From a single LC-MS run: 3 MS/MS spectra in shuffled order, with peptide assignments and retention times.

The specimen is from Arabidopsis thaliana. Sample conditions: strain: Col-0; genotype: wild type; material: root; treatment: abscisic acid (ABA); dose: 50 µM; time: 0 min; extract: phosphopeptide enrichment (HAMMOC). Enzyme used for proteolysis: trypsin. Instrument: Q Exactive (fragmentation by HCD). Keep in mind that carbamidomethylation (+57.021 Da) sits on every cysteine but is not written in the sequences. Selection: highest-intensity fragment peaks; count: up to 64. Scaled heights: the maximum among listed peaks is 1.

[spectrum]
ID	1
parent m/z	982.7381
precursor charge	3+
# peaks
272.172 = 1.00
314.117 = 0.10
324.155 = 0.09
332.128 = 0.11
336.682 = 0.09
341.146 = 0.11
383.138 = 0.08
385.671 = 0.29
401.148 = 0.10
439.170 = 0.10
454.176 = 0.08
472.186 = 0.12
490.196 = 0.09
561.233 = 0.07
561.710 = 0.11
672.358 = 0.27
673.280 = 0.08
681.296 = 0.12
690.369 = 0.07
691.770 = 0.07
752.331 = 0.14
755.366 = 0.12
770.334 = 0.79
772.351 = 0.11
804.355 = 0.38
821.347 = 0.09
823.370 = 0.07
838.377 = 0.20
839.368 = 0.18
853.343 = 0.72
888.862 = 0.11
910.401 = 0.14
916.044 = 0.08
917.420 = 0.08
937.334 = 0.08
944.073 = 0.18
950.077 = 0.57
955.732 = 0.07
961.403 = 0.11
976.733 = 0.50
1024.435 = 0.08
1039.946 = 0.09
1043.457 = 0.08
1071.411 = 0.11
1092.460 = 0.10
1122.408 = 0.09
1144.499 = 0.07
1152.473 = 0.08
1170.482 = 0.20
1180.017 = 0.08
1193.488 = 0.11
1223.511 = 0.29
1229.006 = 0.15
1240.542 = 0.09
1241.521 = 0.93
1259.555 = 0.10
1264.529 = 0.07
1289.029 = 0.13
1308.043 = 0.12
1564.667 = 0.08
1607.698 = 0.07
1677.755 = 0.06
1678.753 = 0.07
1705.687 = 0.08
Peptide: EAMSAASDGNHVAPPELM(+15.99)GQS(+79.97)PPHS(+79.97)PR
ID confidence: almost certain
Also possible: -
Fragment assignments: 272.172 is y2, 314.117 is b3-H2O, 324.155 is int(PPE), 332.128 is b3, 336.682 is y6-H3PO4^2, 385.671 is y6^2, 401.148 is b4-H2O, 439.170 is y3, 472.186 is b5-H2O, 490.196 is b5, 561.233 is b6, 561.710 is y9^2, 672.358 is y6-H3PO4, 673.280 is y5, 691.770 is y11^2, 752.331 is y6-H2O, 770.334 is y6, 804.355 is y14-H3PO4^2, 821.347 is y14-CH4SO^2, 853.343 is y14^2, 888.862 is y15^2, 916.044 is y25^3, 937.334 is y7, 950.077 is prec-H3PO4^3, 961.403 is prec-CH4SO^3, 976.733 is prec-H2O^3, 1024.435 is y9-H3PO4, 1039.946 is b21-H3PO4^2, 1071.411 is b11, 1092.460 is y19^2, 1122.408 is y9, 1144.499 is y21-H3PO4^2, 1152.473 is b12-H2O, 1170.482 is b12, 1180.017 is y22-H3PO4^2, 1193.488 is y21^2, 1223.511 is b13-H2O, 1229.006 is y22^2, 1241.521 is b13, 1264.529 is y23^2, 1289.029 is b25-H3PO4^2, 1308.043 is y24^2, 1564.667 is b16, 1607.698 is y14-H3PO4, 1677.755 is b17, 1678.753 is y15-H3PO4, 1705.687 is y14
Recorded at 61.3 min

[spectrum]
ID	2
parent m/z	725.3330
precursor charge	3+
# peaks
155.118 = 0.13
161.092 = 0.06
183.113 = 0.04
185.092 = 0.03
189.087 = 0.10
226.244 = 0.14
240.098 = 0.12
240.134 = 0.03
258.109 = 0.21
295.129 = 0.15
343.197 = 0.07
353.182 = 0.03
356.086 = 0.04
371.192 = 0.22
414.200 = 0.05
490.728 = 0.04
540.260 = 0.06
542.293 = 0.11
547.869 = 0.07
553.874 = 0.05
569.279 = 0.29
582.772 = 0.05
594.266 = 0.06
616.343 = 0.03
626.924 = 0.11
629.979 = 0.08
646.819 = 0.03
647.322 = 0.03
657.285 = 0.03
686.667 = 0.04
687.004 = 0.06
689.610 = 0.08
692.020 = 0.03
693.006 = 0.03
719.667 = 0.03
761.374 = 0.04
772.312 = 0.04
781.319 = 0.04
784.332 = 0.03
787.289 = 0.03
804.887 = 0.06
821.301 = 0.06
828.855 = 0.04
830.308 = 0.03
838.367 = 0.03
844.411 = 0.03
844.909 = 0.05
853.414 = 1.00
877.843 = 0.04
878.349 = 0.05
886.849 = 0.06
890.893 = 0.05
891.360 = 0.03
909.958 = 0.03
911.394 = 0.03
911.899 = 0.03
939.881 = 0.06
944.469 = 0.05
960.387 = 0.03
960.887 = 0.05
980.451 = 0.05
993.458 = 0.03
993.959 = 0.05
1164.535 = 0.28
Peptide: TSS(+79.97)IPSTQKPSPVEDSFMR
ID confidence: almost certain
Also possible: -
Fragment assignments: 161.092 is a2, 185.092 is int(PS), 189.087 is b2, 258.109 is b3-H3PO4, 356.086 is b3, 371.192 is b4-H3PO4, 414.200 is int(PSTQ), 490.728 is y8^2, 540.260 is y4, 542.293 is int(PSTQK), 582.772 is y10^2, 646.819 is y11^2, 647.322 is y11^2 13C, 761.374 is y13^2, 784.332 is y6, 804.887 is y14^2, 844.411 is y15-H2O^2, 844.909 is y15-NH3^2, 853.414 is y15^2, 909.958 is y16^2, 944.469 is y17-H3PO4^2, 980.451 is y8, 993.458 is y17^2, 993.959 is y17^2 13C, 1164.535 is y10
Recorded at 68.8 min

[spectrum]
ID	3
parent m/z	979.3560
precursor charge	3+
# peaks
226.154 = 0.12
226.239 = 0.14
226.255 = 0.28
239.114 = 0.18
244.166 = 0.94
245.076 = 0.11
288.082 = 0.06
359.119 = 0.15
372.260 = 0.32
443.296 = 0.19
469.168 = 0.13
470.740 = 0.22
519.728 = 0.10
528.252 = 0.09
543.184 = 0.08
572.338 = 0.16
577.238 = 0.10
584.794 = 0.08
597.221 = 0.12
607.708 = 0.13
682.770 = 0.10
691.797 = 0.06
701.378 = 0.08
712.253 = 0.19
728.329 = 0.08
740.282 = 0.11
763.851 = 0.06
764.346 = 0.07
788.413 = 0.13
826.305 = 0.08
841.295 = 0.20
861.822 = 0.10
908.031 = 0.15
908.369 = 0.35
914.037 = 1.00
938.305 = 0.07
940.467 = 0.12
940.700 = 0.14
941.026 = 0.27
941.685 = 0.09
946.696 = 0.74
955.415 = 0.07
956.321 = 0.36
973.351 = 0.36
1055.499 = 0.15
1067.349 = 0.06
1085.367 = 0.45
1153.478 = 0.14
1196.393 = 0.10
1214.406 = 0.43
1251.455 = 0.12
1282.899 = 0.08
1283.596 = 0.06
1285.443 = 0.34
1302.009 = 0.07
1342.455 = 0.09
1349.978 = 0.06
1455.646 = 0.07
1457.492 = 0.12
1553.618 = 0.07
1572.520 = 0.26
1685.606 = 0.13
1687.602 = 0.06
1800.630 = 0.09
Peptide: HTDDQDEDEEAGDDIDT(+79.97)S(+79.97)SEEAKPK
ID confidence: highly likely
Also possible: -
Fragment assignments: 226.154 is y2-H2O, 239.114 is b2, 244.166 is y2, 245.076 is int(DE), 288.082 is int(GDD), 359.119 is int(DDQ), 372.260 is y3, 443.296 is y4, 469.168 is b4, 519.728 is y9-H3PO4^2, 543.184 is b9^2, 572.338 is y5, 577.238 is y10-H3PO4^2, 597.221 is b5, 607.708 is b10^2, 682.770 is y11^2, 701.378 is y6, 712.253 is b6, 740.282 is y12^2, 788.413 is y7, 826.305 is y14^2, 841.295 is b7, 861.822 is y15^2, 938.305 is b8-H2O, 946.696 is prec-H3PO4^3, 955.415 is y8, 956.321 is b8, 973.351 is prec-H2O^3, 1067.349 is b9-H2O, 1085.367 is b9, 1153.478 is y10-H3PO4, 1196.393 is b10-H2O, 1214.406 is b10, 1251.455 is y10, 1282.899 is b22^2, 1285.443 is b11, 1342.455 is b12, 1457.492 is b13, 1553.618 is y14-H3PO4, 1572.520 is b14, 1685.606 is b15, 1800.630 is b16
Recorded at 32.4 min